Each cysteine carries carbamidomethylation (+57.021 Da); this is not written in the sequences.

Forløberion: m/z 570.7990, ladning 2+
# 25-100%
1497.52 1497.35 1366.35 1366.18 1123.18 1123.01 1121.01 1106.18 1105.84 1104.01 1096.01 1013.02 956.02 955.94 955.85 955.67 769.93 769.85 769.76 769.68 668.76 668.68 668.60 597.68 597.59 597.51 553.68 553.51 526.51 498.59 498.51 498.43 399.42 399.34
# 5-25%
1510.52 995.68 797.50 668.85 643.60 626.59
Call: ANWTAVVSHR [fairly confident]
Elemental formula: C50H77N17O14
Error: -0.1 ppm
Intensity explained: 26%
Cleavages seen: 6 of 9
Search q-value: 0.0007
Source protein: Enolase (eno, Q7NAY0)
Observed mass: 1139.583 Da
Residues the ladder does not order: A1-N2, S8-R10
Marked peaks:
mz,ion
769.76,y7+
955.85,y8+
498.51,y4+
668.68,y6+
597.59,y5+
399.42,y3+
526.51,b5-H2O+
643.60,b6+
626.59,b6-NH3+

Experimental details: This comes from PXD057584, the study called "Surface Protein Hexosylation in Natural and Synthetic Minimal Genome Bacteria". Species listed for the study: Mycoplasmoides genitalium G37 and Mycoplasma mycoides subsp. capri str. GM12. Stationary-phase cells grown in SP4 with maltose, PBS-washed, osmotically lysed, membranes pelleted at 36,000 x g; Rapigest, reduction/alkylation, trypsin/Lys-C digest, C18 cleanup; nanoLC C18 on Orbitrap Velos Pro, top-18 CID DDA. Proteolysis was carried out with trypsin. The mass spectrometer was LTQ Orbitrap Velos Pro. Fragment masses are of low resolution, good to about 0.5 m/z.